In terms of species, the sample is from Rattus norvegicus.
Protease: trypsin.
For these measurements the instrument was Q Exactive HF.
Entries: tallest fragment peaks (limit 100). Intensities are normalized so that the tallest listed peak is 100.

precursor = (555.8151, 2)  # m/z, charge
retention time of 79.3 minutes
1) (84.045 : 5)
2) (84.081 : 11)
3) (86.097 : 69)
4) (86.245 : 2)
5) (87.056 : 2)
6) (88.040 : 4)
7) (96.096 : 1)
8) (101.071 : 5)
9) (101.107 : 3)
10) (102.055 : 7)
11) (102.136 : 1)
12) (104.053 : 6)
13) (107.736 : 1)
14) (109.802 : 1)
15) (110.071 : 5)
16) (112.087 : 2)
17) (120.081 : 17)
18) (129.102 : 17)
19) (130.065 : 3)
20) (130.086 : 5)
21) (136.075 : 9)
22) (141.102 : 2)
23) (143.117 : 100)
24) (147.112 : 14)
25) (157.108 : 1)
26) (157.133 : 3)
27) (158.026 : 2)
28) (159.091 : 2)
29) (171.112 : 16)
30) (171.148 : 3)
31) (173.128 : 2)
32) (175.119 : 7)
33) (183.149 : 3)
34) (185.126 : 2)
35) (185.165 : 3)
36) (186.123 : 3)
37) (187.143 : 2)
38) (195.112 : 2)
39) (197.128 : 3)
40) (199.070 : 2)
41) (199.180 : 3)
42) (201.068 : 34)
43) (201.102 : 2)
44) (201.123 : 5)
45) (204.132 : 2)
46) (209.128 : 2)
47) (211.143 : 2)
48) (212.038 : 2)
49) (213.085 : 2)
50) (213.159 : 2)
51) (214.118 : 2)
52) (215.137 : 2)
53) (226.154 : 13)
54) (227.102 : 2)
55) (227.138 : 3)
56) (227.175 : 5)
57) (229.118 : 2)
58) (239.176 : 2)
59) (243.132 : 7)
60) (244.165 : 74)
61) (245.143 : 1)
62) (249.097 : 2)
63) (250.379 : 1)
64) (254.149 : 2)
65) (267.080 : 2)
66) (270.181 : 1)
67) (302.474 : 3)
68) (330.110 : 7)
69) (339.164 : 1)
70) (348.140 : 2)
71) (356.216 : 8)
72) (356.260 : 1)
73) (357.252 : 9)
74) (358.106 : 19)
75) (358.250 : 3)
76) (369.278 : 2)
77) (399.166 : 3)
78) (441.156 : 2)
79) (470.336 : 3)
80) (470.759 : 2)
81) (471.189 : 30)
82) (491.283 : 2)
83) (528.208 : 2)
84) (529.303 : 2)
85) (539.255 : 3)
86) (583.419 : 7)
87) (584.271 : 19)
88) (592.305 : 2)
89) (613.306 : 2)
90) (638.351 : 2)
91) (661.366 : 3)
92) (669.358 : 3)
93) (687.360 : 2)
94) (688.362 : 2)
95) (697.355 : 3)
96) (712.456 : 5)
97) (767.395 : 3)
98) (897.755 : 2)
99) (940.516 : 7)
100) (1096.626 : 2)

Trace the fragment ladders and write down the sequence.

Converting the precursor at m/z 555.8151 (2+) to neutral mass gives 1109.616 Da.

Take water plus a proton (19.018) as the start and read the y series from the C-terminus:
y1 147.112: +128.094 = K
y2 244.165: +97.053 = P
y3 357.252: +113.087 = L/I
y4 470.336: +113.084 = L/I
y5 583.419: +113.083 = L/I
y6 712.456: +129.037 = E
y7 940.516: +228.060 = C(+125.05)
Intact peptide (MH+) less the final y ion: 170.11 = a mass that would fit A + V, or G + L/I

b ions, from the N-terminus, starting at a proton (1.007):
b2 171.112: +170.105 = a mass that would fit A + V, or G + L/I
b3 399.166: +228.054 = C(+125.05)
b4 528.208: +129.042 = E

The steps fix <170.105>C[Nethylmaleimide]ELLLPK, where a mass stands for residues that they leave open. L is written for L/I.

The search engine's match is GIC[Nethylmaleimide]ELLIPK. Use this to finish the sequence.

GI accounts for the 170.105 gap (calc. 170.106).
Calculated mass 1109.615 Da; observed 1109.616 Da.

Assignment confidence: 99%
Peak identities: a2 (143.117), y2 (244.165), imm L/I (86.097), internal-IC[Nethylmaleimide]E (471.189), internal-IC[Nethylmaleimide]EL (584.271), internal-C[Nethylmaleimide]E (358.106), y1-18 (129.102), b2 (171.112), y1 (147.112), y2-18 (226.154), imm K-17 (84.081), y3 (357.252), internal-ELL (356.216), internal-EL (243.132), y5 (583.419), y7 (940.516), imm E (102.055), internal-C[Nethylmaleimide]E-28 (330.110), imm E-18 (84.045), y1-17 (130.086), y6 (712.456), internal-LL (227.175), internal-LL-28 (199.180), internal-IP-28 (183.149), y4 (470.336), b3 (399.166), y2-17 (227.138), imm K (101.107), internal-EL-28 (215.137), y7(2+) (470.759), internal-IP (211.143), b4 (528.208)